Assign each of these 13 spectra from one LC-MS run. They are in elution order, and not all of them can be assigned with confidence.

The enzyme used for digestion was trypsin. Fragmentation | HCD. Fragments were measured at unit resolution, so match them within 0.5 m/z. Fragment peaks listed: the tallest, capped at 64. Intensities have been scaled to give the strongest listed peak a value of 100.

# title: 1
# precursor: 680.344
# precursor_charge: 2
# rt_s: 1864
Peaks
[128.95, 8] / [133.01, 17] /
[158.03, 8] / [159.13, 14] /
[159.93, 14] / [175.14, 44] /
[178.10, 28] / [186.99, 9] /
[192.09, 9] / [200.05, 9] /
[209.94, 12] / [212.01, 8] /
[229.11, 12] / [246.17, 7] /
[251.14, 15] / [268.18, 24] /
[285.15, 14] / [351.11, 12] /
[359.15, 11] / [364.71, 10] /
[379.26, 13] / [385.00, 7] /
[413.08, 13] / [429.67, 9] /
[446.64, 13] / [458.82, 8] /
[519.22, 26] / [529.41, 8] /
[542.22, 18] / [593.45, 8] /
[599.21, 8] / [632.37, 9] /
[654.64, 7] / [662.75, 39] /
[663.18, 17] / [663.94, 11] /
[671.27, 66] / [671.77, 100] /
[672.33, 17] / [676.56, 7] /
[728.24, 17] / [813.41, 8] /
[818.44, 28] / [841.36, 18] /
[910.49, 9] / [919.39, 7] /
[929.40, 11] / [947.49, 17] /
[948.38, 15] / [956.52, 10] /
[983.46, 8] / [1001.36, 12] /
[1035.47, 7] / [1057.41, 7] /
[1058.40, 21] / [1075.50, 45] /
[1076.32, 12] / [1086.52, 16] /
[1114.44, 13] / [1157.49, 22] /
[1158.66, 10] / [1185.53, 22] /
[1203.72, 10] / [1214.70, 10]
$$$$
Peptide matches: {"QRQEE[+57.0215]LC[+57.0215]LAR": "70%", "another sequence or form": "30%"}
Matched peaks: parent-H2O 2+ 671.77 | y8 1075.50 | y1 175.14 | y6 818.44 | y4 519.22 | b2-NH3 268.18 | b9 1185.53 | b4 542.22 | b6 841.36 | b5 728.24 | y7 947.49 | a8 1086.52 | b2 285.15 | b8 1114.44 | b3 413.08 | y2-NH3 229.11 | y8 iso1 1076.32 | b7 1001.36 | y3 359.15 | y7-H2O 929.40 | y5 632.37 | y1-NH3 158.03 | b9 2+ 593.45 | y8-H2O 2+ 529.41 | a6 813.41 | b7-H2O 983.46 | y2 246.17 | y8-H2O 1057.41

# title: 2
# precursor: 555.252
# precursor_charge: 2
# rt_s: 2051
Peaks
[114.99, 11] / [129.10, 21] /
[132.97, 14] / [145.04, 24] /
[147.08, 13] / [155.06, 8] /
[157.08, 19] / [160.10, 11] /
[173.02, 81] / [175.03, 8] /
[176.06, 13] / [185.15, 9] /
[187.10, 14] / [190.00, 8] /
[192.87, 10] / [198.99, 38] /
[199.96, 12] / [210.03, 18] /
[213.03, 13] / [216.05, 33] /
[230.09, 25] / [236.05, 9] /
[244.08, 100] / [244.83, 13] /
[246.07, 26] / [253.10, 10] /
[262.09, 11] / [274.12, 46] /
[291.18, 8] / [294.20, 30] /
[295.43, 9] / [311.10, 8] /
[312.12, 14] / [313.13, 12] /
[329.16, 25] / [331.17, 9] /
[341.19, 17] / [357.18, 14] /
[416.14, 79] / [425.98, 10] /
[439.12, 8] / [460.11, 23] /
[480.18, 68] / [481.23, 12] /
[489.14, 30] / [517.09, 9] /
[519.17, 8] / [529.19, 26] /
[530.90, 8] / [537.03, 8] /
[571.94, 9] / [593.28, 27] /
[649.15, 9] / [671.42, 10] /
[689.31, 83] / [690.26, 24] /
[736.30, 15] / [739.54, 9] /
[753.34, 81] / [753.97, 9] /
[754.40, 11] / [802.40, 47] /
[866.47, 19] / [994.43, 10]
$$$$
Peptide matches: {"N[+0.9840]GAIC[+57.0215]IGEM[+15.9949]K": "99%"}
Bond coverage: 8 of 9 | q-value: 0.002
Matched peaks: b3 244.08 | b2 173.02 | y6 753.34 | y4 480.18 | a3 216.05 | y2 294.20 | y5 593.28 | a4 329.16 | a2 145.04 | y1-H2O 129.10 | y7 866.47 | y6-NH3 736.30 | b4 357.18 | y1 147.08 | y4 iso1 481.23 | y9 994.43 | b5 517.09 | b2-H2O 155.06

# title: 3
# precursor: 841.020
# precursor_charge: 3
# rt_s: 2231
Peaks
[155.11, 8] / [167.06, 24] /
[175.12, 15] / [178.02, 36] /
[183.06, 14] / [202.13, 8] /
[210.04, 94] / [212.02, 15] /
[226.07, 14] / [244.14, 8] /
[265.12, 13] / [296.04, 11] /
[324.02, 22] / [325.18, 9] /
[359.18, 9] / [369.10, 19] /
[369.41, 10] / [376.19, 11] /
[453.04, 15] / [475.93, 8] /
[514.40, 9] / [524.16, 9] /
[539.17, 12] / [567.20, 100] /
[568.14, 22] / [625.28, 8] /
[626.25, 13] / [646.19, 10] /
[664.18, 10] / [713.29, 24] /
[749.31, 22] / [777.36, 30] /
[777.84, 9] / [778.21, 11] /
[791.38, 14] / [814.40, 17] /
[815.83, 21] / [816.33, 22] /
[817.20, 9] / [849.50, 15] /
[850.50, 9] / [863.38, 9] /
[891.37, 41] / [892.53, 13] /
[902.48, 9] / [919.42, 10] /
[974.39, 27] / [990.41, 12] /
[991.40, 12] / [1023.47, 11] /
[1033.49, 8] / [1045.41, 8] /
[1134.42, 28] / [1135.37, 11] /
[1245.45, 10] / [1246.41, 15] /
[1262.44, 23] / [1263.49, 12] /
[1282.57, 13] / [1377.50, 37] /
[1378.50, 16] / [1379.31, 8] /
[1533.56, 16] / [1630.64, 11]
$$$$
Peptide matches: {"[+57.0215]-HEENPINPGVDQC[+57.0215]C[+57.0215]TSSYSNR": "40%", "H[+57.0215]EENPINPGVDQC[+57.0215]C[+57.0215]TSSYSNR": "25%", "HE[+57.0215]ENPINPGVDQC[+57.0215]C[+57.0215]TSSYSNR": "10%", "another sequence or form": "25%"}
The doubt is over which residue is modified.
Matched peaks (best match): b4 567.20 | b7 891.37 | y11 1377.50 | b6 777.36 | y9 1134.42 | y8 974.39 | y6 713.29 | a1 167.06 | y10 1262.44 | a6 749.31 | b4 iso1 568.14 | b2 324.02 | y14 2+ 815.83 | y7 814.40 | y13 1533.56 | y11 iso1 1378.50 | b3 453.04 | y1 175.12 | y5 626.25 | b7 iso1 892.53 | y4 or a4 539.17 | y10 iso1 1263.49 | y9 iso1 1135.37 | y3 376.19 | y14 1630.64 | a2 296.04 | b5-H2O 646.19 | b5 664.18 | y10-NH3 1245.45 | a7 863.38 | y3-NH3 359.18 | b9 1045.41

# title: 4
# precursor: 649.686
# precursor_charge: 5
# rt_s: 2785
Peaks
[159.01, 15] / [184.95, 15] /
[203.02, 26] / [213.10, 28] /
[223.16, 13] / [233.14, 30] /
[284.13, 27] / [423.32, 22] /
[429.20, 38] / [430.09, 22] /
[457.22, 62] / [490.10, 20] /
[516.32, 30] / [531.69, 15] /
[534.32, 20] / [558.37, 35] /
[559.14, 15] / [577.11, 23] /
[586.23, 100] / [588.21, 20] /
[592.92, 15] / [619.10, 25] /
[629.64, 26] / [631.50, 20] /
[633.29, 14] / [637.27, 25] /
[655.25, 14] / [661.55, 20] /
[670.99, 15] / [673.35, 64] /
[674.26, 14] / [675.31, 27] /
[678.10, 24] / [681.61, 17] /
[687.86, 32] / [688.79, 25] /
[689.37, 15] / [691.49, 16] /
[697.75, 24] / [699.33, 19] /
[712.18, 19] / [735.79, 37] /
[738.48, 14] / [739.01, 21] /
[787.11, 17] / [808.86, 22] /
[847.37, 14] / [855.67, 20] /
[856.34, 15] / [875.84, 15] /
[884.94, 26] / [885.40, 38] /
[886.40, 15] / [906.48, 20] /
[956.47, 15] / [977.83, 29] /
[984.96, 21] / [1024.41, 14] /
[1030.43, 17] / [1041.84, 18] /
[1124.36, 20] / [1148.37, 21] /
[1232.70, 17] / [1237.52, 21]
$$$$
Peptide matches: {"RSNVESPDATEEDFTSHIESEEM[+57.0215]HDAPK": "20%", "RSNVESPDATEEDFTSHIESEEMH[+57.0215]DAPK": "10%", "RSNVESPDATEEDFTSHIESE[+57.0215]EMHDAPK": "10%", "RSNVESPDATEEDFTSHIESEE[+57.0215]MHDAPK": "10%", "another sequence or form": "50%"}
The doubt is over which residue is modified.
Matched peaks (best match): b5 586.23 | b6 673.35 | b4 457.22 | a4 429.20 | b8 885.40 | y5 2+ 284.13 | y17 2+ or y27 3+ 1030.43 | b9 or y16-H2O 2+ 956.47 | b8 iso1 886.40 | b6 iso1 674.26 | b6-H2O 655.25

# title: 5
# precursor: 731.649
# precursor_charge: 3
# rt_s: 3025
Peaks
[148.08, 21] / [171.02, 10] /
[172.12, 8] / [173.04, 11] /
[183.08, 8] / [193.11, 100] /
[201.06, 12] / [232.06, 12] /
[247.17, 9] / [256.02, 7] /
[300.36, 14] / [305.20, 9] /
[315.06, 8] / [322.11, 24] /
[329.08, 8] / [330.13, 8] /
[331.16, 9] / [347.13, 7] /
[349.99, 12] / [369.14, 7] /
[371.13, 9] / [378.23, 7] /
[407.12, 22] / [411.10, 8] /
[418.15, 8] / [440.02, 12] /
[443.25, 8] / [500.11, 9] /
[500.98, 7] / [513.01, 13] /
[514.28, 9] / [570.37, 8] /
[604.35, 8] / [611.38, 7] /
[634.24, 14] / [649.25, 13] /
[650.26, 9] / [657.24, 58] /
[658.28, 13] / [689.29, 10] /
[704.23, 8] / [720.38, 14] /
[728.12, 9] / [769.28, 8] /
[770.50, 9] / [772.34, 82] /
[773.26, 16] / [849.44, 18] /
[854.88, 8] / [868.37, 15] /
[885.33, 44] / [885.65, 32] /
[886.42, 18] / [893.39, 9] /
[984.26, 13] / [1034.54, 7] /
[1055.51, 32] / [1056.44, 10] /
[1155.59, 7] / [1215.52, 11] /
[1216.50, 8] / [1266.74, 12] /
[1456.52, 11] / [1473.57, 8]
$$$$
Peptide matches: {"[+57.0215]-YEGLEAEEC[+57.0215]GILDGC[+57.0215]AHGR": "70%", "another sequence or form": "30%"}
Matched peaks: a1 193.11 | y7 772.34 | y6 657.24 | y8 885.33 | y10 1055.51 | a2 322.11 | b3 407.12 | b7 849.44 | y7 iso1 773.26 | y8-NH3 or b15-H2O 2+ 868.37 | b6 720.38 | y6 iso1 658.28 | b5 649.25 | y4 440.02 | b2 349.99 | y2 232.06 | y13-NH3 1456.52 | y11 1215.52 | y10 iso1 1056.44 | y9 2+ 500.11 | y11 iso1 1216.50 | b13 2+ 769.28 | y6 2+ 329.08 | y13 1473.57 | y3 369.14

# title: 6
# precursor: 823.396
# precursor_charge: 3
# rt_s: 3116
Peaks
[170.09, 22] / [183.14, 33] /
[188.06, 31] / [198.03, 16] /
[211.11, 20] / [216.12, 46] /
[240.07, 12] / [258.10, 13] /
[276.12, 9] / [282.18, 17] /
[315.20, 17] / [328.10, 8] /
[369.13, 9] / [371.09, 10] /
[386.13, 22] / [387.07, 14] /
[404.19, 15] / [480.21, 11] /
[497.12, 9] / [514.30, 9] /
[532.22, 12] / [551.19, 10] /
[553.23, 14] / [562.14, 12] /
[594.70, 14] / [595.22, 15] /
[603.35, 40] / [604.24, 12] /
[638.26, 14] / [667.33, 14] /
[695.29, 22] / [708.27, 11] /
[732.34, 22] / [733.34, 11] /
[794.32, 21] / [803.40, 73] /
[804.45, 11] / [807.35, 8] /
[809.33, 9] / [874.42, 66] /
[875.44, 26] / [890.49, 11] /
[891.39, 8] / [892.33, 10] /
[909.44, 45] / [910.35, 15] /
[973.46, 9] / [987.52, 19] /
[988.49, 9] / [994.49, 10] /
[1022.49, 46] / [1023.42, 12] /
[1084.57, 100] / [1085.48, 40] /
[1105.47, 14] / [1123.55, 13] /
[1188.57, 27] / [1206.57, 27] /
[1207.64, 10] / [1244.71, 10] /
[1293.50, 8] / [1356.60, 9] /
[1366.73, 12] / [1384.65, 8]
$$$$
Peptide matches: {"[+57.0215]-SAVAGDHVDLTTC[+57.0215]PLAAEAQQEK": "60%", "another sequence or form": "40%"}
Matched peaks: y10 1084.57 | y7 803.40 | y8 874.42 | b2 216.12 | b10 1022.49 | b9 909.44 | y5 603.35 | y10 iso1 1085.48 | a2 188.06 | b12-H2O 1206.57 | y8 iso1 875.44 | b7 695.29 | y6 732.34 | b4 386.13 | b8 794.32 | y9 987.52 | b3 315.20 | b2-H2O 198.03 | b9 iso1 910.35 | y3 404.19 | a7 667.33 | b11-H2O 2+ 553.23 | y2-H2O 258.10 | b11 1123.55 | b10 iso1 1023.42 | y5 iso1 604.24 | b11 2+ 562.14 | y4 532.22 | y7 iso1 804.45 | y6 iso1 733.34 | b12-H2O iso1 1207.64 | y11 1244.71 | a10 994.49 | y2 276.12 | y4-H2O 514.30 | y9 iso1 988.49 | b13 1384.65

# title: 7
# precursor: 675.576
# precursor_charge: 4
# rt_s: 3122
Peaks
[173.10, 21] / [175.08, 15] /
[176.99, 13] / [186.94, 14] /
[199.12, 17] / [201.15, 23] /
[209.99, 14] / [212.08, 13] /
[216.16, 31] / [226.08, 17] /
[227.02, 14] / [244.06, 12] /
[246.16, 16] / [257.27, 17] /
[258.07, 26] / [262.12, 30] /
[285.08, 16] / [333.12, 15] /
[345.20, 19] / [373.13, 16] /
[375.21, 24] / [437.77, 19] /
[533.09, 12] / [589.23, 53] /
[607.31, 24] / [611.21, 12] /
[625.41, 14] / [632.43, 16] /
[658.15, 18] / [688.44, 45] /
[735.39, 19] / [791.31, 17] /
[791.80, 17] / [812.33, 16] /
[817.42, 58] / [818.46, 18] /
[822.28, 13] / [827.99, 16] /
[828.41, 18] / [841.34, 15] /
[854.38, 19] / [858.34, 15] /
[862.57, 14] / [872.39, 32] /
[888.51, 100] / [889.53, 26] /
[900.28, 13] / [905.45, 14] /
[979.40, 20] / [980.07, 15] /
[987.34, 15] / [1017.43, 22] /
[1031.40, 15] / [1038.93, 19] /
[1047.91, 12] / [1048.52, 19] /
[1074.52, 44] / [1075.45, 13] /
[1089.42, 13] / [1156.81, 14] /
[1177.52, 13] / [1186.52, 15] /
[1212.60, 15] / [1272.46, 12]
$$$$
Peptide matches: {"LSQEFHSLEDKLD[+57.0215]LDHKSEEDK": "40%", "LSQEFHSLEDKLDLD[+57.0215]HKSEEDK": "10%", "LSQEFHSLEDK[+57.0215]LDLDHKSEEDK": "5%", "another sequence or form": "45%"}
The doubt is over which residue is modified.
Matched peaks (best match): y5-H2O 589.23 | y7 872.39 | y2 262.12 | y5 607.31 | b2 201.15 | a2 173.10 | y16 2+ 979.40 | y6 735.39 | y7-H2O 854.38 | b11 2+ 658.15 | y19 3+ or b13-H2O 2+ 791.31 | b7-NH3 812.33 | b10 1186.52 | y8 987.34 | b15-H2O 2+ 905.45 | y17 2+ 1047.91 | y10 1272.46

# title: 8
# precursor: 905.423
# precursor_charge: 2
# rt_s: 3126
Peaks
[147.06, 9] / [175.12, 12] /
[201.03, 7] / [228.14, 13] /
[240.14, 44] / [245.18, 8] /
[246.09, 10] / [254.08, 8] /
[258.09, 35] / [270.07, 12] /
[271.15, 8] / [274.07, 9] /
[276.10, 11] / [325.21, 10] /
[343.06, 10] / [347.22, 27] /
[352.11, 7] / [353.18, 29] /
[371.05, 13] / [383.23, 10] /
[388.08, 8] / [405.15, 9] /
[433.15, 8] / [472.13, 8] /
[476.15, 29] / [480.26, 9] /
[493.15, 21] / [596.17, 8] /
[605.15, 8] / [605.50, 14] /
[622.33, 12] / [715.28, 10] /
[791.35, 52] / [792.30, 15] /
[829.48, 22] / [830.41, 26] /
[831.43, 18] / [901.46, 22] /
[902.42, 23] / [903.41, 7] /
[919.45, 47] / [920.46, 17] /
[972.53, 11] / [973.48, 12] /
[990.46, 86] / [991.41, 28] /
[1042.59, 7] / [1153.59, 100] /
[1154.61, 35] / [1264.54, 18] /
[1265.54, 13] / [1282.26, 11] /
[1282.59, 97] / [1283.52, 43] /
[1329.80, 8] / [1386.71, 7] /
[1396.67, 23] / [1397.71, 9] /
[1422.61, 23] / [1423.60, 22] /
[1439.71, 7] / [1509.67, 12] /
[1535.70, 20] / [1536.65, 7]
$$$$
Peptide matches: {"EQLR[+0.9840]EYAQWEEATR": "99%"}
Bond coverage: 12 of 13
Matched peaks: y9 1153.59 | y10 1282.59 | y8 990.46 | y6 791.35 | y7 919.45 | b2-H2O 240.14 | y10 iso1 1283.52 | y9 iso1 1154.61 | b2 258.09 | y4 476.15 | b3-H2O 353.18 | y8 iso1 991.41 | y3 347.22 | y11-NH3 1422.61 | y7-NH3 902.42 | y11-NH3 iso1 1423.60 | y7-H2O 901.46 | y12-NH3 1535.70 | y10-H2O 1264.54 | y7 iso1 920.46 | y6 iso1 792.30 | b3 371.05 | y1 175.12 | y8-NH3 973.48 | y8-H2O 972.53 | y2 276.10 | a3 343.06 | y5 605.15 | y12-NH3 iso1 1536.65 | y11 1439.71 | y7-NH3 iso1 903.41

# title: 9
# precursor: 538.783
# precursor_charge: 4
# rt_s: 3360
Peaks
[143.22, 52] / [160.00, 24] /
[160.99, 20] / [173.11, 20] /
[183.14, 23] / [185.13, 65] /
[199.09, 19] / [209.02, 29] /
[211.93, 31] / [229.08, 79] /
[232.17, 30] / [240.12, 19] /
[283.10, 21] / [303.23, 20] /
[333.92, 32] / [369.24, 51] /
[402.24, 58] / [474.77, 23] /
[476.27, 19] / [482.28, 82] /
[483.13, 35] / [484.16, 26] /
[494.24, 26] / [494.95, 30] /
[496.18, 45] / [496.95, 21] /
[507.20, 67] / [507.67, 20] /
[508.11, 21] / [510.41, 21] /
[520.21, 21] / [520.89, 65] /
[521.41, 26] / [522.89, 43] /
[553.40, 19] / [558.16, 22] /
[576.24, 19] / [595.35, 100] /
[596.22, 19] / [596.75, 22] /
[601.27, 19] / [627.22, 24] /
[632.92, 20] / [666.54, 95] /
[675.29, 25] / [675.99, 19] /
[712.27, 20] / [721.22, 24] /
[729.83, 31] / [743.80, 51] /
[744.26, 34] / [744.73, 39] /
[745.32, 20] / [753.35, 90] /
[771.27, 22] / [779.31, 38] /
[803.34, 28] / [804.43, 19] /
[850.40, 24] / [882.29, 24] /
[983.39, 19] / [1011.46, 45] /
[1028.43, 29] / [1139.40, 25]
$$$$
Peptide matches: {"C[+39.9949]LPRQDEEKPLHALLHGR": "70%", "another sequence or form": "30%"}
Matched peaks: y5 595.35 | y6 or b11-H2O 2+ 666.54 | b6 753.35 | y4 482.28 | a2 229.08 | y9 2+ 507.20 | y3 2+ 185.13 | y7 2+ 402.24 | b12 2+ 743.80 | y3 369.24 | b8 1011.46 | b13 2+ 779.31 | y4 iso1 483.13 | y6 2+ 333.92 | y2 232.17 | y7 803.34 | b11 2+ 675.29 | b9 1139.40 | b7 882.29 | b13 3+ 520.21 | b4 510.41 | y16 3+ 632.92 | y5 iso1 596.22 | y7 iso1 804.43

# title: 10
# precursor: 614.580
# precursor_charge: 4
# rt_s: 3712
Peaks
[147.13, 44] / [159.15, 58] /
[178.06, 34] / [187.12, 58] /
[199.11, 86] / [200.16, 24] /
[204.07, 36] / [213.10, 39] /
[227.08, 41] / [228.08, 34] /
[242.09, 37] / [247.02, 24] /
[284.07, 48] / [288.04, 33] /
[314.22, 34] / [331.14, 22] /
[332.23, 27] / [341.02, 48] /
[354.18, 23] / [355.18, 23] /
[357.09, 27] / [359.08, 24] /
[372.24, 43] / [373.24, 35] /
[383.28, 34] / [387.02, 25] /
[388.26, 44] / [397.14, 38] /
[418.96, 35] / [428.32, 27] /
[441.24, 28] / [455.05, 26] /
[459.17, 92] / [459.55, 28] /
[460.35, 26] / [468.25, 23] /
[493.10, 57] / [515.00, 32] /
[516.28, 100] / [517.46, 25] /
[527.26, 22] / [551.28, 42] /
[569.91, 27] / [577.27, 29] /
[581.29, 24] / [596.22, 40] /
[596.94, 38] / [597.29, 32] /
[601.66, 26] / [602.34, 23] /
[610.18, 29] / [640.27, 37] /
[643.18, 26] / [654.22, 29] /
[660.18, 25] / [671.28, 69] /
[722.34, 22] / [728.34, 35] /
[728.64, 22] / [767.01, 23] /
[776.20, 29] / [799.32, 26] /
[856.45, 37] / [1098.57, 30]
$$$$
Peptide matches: {"LLNNKYPDAVATWLKPDPSQK[+57.0215]": "30%", "[+57.0215]-LLNNKYPDAVATWLKPDPSQK": "20%", "LLNNKYPD[+57.0215]AVATWLKPDPSQK": "10%", "LLNNKYPDAVATWLK[+57.0215]PDPSQK": "5%", "another sequence or form": "35%"}
The doubt is over which residue is modified.
Matched peaks (best match): y4 516.28 | a2 199.11 | immonium W 159.15 | b3 341.02 | b2 227.08 | y7 856.45 | y1 204.07 | y3 418.96 | y6 728.34 | y2-H2O 314.22 | parent-H2O 4+ 610.18 | y2 332.23 | b4 455.05 | y4 iso1 517.46

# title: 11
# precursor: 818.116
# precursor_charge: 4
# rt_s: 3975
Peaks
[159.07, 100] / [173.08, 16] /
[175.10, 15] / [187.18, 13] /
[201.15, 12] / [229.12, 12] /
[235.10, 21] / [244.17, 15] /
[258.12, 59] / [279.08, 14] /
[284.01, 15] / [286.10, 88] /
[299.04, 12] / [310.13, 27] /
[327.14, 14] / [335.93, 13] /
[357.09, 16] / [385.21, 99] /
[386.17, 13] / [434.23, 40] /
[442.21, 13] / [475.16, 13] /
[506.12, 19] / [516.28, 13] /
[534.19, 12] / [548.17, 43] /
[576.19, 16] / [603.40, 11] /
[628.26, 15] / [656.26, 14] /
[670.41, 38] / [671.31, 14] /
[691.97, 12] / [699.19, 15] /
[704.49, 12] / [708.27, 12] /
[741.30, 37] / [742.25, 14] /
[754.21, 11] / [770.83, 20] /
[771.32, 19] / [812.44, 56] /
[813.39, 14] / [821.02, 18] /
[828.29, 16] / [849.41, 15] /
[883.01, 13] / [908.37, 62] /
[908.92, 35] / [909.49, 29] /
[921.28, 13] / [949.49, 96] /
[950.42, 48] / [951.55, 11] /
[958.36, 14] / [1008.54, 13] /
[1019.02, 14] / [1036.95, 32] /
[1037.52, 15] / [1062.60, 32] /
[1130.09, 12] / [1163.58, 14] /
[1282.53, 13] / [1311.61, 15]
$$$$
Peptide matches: {"[+57.0215]-VEVYYDGQWGTVC[+57.0215]DDDFTIHAAHVVC[+57.0215]R": "70%", "another sequence or form": "30%"}
Matched peaks: immonium W 159.07 | b3 385.21 | y8 949.49 | b2 286.10 | y15 2+ 908.37 | a2 258.12 | y7 812.44 | y8 iso1 950.42 | b4 548.17 | y3 434.23 | y5 670.41 | y6 741.30 | y18 2+ 1036.95 | y9 1062.60 | y13 2+ 770.83 | y14 2+ 828.29 | y1 175.10 | y5 iso1 671.31 | y10 1163.58 | y16 2+ 958.36 | y6 iso1 742.25 | y7 iso1 813.39 | y4-NH3 516.28 | b3 iso1 386.17 | y5 2+ 335.93 | y17 2+ 1008.54 | y18 3+ 691.97 | y19 2+ 1130.09

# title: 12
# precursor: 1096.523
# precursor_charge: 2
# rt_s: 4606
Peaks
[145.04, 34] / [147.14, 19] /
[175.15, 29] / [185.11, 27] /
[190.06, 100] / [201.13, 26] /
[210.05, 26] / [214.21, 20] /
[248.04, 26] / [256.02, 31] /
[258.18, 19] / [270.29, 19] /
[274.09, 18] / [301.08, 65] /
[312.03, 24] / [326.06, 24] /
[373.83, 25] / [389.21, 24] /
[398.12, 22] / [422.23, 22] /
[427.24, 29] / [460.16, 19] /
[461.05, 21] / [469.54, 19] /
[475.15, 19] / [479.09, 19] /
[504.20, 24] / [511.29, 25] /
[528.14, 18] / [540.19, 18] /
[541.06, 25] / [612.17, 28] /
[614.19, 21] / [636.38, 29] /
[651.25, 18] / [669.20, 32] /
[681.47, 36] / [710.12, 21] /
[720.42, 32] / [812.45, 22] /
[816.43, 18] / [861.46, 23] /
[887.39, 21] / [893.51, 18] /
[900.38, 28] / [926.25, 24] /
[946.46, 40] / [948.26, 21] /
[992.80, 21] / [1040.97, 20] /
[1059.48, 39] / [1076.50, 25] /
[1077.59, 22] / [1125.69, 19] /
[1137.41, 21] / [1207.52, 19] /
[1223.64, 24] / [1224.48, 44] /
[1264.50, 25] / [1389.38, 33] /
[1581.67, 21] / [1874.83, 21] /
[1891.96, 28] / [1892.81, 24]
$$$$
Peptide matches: {"[+57.0215]-DQPTIDEIFQDLDTNKDK": "65%", "D[+57.0215]QPTIDEIFQDLDTNKDK": "10%", "another sequence or form": "25%"}
The doubt is over which residue is modified.
Matched peaks (best match): b2 301.08 | y16 2+ 946.46 | y9-NH3 1059.48 | a1 145.04 | y6 720.42 | y11 2+ 669.20 | b5 or y10 2+ 612.17 | y16 1891.96 | y9 1076.50 | y10 1223.64 | y16 iso1 1892.81 | y4 504.20 | b3 398.12 | y9 iso1 1077.59 | y16-NH3 1874.83 | y1 147.14 | y7-NH3 816.43

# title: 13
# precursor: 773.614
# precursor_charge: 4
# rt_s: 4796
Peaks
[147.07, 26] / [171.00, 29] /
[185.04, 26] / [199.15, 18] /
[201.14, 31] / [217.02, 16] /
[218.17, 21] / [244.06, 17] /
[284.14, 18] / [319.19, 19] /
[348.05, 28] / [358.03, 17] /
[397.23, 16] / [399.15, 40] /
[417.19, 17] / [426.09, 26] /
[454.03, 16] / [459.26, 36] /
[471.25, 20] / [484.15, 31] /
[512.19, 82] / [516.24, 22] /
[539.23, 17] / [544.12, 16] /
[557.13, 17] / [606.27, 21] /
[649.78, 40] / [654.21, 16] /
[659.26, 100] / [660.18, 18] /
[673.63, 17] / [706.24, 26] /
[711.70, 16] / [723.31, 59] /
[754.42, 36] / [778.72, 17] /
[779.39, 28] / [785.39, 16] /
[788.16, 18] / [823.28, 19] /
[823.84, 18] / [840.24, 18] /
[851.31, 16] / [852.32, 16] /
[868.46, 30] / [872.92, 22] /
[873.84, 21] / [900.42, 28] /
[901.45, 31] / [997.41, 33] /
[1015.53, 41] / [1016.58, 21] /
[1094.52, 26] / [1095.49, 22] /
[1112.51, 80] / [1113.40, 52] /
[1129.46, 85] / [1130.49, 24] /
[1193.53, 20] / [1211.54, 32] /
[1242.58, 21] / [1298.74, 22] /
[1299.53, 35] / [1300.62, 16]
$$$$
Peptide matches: {"DPEGLFLQDNIVAE[+57.0215]FSVDENGHMSATAK": "15%", "DPEGLFLQDNIVAEFSVDENGH[+57.0215]MSATAK": "10%", "DPEGLFLQDNIVAEFSVDENGHM[+57.0215]SATAK": "10%", "another sequence or form": "65%"}
The doubt is over which residue is modified.
Matched peaks (best match): b6 659.26 | b10 1129.46 | b5 512.19 | b9 1015.53 | b4 399.15 | b7-H2O 754.42 | b9-H2O 997.41 | b8 900.42 | y1 147.07 | a2 185.04 | b10 iso1 1130.49 | b11 or b22 2+ 1242.58 | y2 218.17 | b9 iso1 1016.58 | y3 319.19 | b6 iso1 660.18 | y15 2+ 840.24